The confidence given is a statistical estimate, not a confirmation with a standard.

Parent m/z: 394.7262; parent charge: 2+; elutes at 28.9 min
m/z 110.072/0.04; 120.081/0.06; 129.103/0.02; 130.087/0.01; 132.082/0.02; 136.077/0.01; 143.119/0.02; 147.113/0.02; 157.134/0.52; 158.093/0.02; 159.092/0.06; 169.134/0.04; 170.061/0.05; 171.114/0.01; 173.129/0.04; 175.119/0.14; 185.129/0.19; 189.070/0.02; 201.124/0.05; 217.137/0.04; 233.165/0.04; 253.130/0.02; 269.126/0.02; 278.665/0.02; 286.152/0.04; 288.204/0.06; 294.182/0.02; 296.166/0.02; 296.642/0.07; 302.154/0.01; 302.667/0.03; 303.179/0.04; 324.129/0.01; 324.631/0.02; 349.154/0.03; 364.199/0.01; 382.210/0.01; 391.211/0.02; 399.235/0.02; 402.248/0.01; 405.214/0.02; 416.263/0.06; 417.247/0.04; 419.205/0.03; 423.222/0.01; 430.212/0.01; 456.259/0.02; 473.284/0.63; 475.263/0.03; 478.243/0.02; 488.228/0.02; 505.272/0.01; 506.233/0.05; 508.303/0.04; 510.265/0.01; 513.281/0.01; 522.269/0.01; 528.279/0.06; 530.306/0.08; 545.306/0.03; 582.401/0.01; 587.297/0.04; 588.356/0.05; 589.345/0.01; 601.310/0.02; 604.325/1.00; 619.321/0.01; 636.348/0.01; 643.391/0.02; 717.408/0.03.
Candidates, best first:
1. ALMGLQR - 0.99
PTMs: none; Formula: C33H61N11O9S; Intensity explained: 66%; Taxon: Homo sapiens; Precursor neutral mass: 787.438 Da; Residues whose order the peaks leave open: none
Interpreted peaks: 175.119 -> y(1) +R | 303.179 -> y(2) +Q | 416.263 -> y(3) +L | 473.284 -> y(4) +G | 604.325 -> y(5) +M | 302.667 -> y(5)++ | 717.408 -> y(6) +L | 185.129 -> b(2) +AL | 158.093 -> y(1)-NH3 | 286.152 -> y(2)-NH3 | 399.235 -> y(3)-NH3 | 456.259 -> y(4)-NH3 | 587.297 -> y(5)-NH3 | 157.134 -> a(2) | 143.119 -> GL-CO internal | 171.114 -> GL internal | 189.070 -> MG internal | 302.154 -> LMG internal | 430.212 -> MGLQ internal

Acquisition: Sampled organism(s): Homo sapiens. Proteins were cut into peptides with trypsin. Ions fragmented via HCD.